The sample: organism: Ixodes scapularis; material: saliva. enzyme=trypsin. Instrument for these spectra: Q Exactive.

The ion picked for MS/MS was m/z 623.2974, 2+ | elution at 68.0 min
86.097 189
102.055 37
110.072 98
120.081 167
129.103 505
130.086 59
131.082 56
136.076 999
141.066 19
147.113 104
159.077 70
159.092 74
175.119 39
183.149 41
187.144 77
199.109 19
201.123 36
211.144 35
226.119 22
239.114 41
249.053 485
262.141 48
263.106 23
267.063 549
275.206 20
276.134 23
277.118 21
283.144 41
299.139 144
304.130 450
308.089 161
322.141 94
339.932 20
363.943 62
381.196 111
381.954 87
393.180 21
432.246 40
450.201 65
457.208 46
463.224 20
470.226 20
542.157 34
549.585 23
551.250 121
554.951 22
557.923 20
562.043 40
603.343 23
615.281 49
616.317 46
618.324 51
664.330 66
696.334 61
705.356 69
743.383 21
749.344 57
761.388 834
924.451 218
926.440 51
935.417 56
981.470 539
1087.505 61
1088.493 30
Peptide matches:
1) GTYYPLTGMDK: high, 99%
PTMs: none; Formula: C56H84N12O18S; Monoisotopic mass: 1244.5747 Da; Explained intensity: 55%; Cleavages seen: 9 of 10; Source protein: Arginine kinase (A0A4D5RY41); Location: 165-175; Observed mass: 1244.580 Da
Interpreted peaks:
ion	m/z
immonium L/I	86.10
y1-H2O	129.10
y1-NH3	130.09
a2	131.08
immonium Y	136.08
b2-H2O	141.07
y1	147.11
b2	159.08
int. PL-CO	183.15
int. PL	211.14
y2	262.14
b3-H2O	304.13
b3	322.14
y7++	381.20
y3	393.18
y4	450.20
y5	551.25
int. PLTGMD	615.28
y6	664.33
y7-H2O	743.38
y7	761.39
y8	924.45
y9	1087.51